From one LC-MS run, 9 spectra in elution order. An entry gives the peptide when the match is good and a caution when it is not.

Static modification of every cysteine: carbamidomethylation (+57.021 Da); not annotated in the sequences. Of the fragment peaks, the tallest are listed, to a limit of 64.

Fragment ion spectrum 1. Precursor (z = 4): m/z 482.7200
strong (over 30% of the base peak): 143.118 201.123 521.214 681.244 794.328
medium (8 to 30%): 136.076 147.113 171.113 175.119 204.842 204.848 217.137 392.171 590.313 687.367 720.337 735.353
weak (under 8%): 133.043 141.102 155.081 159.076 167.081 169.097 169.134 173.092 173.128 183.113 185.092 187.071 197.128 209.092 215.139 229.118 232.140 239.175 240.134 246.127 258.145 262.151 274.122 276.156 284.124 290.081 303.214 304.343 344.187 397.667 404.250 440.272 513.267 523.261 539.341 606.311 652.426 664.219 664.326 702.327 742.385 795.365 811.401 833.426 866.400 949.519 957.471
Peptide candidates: unknown

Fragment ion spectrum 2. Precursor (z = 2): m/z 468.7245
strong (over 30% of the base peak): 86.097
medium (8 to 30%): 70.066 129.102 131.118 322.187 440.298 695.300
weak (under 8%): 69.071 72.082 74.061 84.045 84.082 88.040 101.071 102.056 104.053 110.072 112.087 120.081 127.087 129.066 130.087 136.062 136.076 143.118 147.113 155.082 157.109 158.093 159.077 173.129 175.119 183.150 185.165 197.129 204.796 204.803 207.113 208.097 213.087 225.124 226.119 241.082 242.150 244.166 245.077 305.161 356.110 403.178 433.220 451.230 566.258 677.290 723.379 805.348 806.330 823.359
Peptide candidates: {"IQEDEFR": "99%"}
Peak labels: 84.045 is imm. E-H2O; 86.097 is imm. L/I; 88.040 is imm. D; 101.071 is imm. Q; 102.056 is imm. E; 112.087 is imm. R-NH3; 120.081 is imm. F; 157.109 is y1-H2O+; 158.093 is y1-NH3+; 175.119 is y1+; 225.124 is b2-NH3+; 242.150 is b2+; 245.077 is internal ED; 305.161 is y2-NH3+; 322.187 is y2+; 403.178 is y6-H2O++; 433.220 is y3-H2O+; 451.230 is y3+; 566.258 is y4+; 677.290 is y5-H2O+; 695.300 is y5+; 805.348 is y6-H2O+; 806.330 is y6-NH3+; 823.359 is y6+

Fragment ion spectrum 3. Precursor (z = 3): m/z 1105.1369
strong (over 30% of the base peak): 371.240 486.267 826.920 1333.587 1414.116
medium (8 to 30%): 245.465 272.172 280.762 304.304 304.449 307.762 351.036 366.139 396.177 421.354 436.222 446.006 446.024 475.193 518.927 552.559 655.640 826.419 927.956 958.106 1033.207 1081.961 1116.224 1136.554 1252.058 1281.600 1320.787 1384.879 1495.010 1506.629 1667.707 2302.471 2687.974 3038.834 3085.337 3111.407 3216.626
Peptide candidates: no confident match

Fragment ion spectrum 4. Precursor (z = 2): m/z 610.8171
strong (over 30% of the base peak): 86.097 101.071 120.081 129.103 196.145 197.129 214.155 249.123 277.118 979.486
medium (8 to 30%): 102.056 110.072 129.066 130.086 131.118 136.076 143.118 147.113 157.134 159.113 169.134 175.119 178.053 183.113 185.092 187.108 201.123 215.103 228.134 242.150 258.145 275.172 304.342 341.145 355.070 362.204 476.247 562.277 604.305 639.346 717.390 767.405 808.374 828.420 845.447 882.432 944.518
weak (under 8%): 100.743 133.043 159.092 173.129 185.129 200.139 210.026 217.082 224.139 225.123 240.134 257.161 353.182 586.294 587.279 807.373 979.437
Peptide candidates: {"FEVQLQNSQK": "99%"}
Peak labels: 86.097 is imm. L/I; 101.071 is imm. Q; 102.056 is imm. E; 120.081 is imm. F; 129.103 is y1-H2O+; 130.086 is y1-NH3+; 147.113 is y1+; 200.139 is internal VQ-CO; 214.155 is internal QL-CO; 228.134 is internal VQ; 242.150 is internal QL; 249.123 is a2+; 257.161 is y2-H2O+; 258.145 is y2-NH3+; 275.172 is y2+; 277.118 is b2+; 362.204 is y3+; 476.247 is y4+; 586.294 is y5-H2O+; 587.279 is y5-NH3+; 604.305 is y5+; 717.390 is y6+; 828.420 is y7-NH3+; 845.447 is y7+; 944.518 is y8+

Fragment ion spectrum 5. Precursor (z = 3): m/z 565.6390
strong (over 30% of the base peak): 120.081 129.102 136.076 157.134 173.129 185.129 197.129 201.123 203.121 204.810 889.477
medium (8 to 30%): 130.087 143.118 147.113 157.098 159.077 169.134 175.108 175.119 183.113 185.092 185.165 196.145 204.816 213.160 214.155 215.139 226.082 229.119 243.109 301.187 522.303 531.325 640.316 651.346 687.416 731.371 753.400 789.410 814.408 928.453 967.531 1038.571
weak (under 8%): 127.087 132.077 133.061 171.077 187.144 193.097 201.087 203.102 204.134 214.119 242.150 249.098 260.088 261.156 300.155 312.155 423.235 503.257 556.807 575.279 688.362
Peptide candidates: {"AIMVNQATILHNQNK": "98%"}
Peak labels: 129.102 is y1-H2O+; 130.087 is y1-NH3+; 147.113 is y1+; 157.134 is a2+; 185.129 is b2+; 261.156 is y2+; 503.257 is y4+; 640.316 is y5+; 753.400 is y6+; 967.531 is y8+; 1038.571 is y9+

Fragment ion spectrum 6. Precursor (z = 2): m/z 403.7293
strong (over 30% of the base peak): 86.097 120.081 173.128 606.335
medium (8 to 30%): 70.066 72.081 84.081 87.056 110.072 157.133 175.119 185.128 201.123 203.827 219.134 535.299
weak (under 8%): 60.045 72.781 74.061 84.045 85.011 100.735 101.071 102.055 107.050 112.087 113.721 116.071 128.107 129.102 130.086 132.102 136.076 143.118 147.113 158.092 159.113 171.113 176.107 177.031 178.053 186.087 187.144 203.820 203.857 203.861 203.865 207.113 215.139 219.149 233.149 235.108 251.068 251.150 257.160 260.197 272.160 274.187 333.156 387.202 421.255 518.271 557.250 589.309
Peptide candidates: {"SLANFVR": "80%"}
Peak labels: 60.045 is a1+; 72.081 is imm. V; 86.097 is imm. L/I; 87.056 is imm. N; 112.087 is imm. R-NH3; 120.081 is imm. F; 157.133 is internal LA-CO; 158.092 is y1-NH3+; 173.128 is a2+; 175.119 is y1+; 185.128 is internal LA; 186.087 is internal AN; 201.123 is b2+; 257.160 is y2-NH3+; 272.160 is b3+; 274.187 is y2+; 333.156 is internal ANF; 421.255 is y3+; 518.271 is y4-NH3+; 535.299 is y4+; 589.309 is y5-NH3+; 606.335 is y5+

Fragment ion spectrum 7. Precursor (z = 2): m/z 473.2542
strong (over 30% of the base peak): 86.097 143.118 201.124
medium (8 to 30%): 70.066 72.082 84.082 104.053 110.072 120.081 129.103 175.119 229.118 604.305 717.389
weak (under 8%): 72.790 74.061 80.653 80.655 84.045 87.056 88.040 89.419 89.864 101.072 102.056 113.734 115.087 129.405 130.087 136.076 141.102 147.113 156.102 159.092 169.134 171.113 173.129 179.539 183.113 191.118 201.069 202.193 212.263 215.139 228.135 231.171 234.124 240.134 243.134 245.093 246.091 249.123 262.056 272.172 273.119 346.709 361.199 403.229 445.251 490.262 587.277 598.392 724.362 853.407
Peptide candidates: {"DILNSIDR": "80%"}
Peak labels: 86.097 is imm. L/I; 87.056 is imm. N; 88.040 is a1+; 175.119 is y1+; 201.124 is a2+; 228.135 is internal LN; 229.118 is b2+; 273.119 is y2-NH3+; 403.229 is y3+; 490.262 is y4+; 587.277 is y5-NH3+; 604.305 is y5+; 717.389 is y6+

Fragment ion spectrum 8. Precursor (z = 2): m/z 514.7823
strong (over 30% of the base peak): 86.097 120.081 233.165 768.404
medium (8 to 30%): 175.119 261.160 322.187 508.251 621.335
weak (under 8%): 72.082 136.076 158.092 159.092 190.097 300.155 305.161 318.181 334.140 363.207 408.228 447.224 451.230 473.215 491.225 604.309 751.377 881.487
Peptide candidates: {"FLFPYSVR": "75%"}
Peak labels: 72.082 is imm. V; 86.097 is imm. L/I; 120.081 is imm. F; 136.076 is imm. Y; 158.092 is y1-NH3+; 175.119 is y1+; 233.165 is a2+; 261.160 is b2+; 408.228 is b3+; 447.224 is internal PYSV; 604.309 is y5-NH3+; 621.335 is y5+; 751.377 is y6-NH3+; 768.404 is y6+; 881.487 is y7+

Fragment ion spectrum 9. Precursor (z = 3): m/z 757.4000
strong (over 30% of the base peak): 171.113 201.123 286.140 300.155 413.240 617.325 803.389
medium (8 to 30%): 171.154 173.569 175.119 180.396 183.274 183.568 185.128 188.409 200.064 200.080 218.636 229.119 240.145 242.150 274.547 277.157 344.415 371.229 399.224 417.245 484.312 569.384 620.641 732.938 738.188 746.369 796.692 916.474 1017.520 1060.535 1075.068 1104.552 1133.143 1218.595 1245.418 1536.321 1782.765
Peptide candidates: unknown

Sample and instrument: The digestion used trypsin. Instrument used: Q Exactive.